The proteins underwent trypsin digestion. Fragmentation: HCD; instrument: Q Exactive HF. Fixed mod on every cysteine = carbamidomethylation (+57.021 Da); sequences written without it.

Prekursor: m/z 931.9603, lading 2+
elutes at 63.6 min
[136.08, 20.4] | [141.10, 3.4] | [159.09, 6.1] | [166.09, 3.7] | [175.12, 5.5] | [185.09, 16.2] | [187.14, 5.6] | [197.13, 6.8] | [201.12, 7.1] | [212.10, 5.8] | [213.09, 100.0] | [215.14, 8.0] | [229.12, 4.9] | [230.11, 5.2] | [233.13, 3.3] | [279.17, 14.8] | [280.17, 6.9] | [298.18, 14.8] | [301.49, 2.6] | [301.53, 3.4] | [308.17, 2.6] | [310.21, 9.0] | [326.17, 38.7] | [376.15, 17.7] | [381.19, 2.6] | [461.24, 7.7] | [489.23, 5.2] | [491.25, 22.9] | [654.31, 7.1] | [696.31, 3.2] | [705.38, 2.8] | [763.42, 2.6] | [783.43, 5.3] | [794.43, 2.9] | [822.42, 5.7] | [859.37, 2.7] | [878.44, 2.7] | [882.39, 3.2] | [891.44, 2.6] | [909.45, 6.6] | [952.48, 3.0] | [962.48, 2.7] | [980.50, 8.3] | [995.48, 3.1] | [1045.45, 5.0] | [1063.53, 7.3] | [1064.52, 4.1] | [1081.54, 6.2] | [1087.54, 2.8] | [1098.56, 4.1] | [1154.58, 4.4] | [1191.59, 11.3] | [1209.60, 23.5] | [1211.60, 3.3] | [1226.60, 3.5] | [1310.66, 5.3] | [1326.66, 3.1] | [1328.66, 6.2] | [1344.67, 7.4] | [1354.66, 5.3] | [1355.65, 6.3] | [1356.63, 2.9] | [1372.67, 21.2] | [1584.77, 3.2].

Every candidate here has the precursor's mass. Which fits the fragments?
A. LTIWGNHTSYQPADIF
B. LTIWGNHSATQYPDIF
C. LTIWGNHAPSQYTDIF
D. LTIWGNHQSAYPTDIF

B, namely LTIWGNHSATQYPDIF. Looking at matched b and y ions, we get 5 for A, 10 for B, 5 for C and 5 for D.

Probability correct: 0.99
Annotated peaks: {"y1": 166.09, "y2": 279.17, "y4": 491.25, "y5": 654.31, "b2": 215.14, "b7": 822.42, "b9": 980.50, "b10": 1081.54, "b11": 1209.60, "b12": 1372.67, "b2-18": 197.13, "b3-18": 310.21, "b8-18": 891.44, "b9-18": 962.48, "b10-18": 1063.53, "b10-17": 1064.52, "b11-18": 1191.59, "b12-18": 1354.66, "b12-17": 1355.65, "a2": 187.14, "a7": 794.43, "a12": 1344.67, "int PDI": 326.17, "int YPD": 376.15, "int YPDI": 489.23, "imm(Y)": 136.08, "imm(W)": 159.09}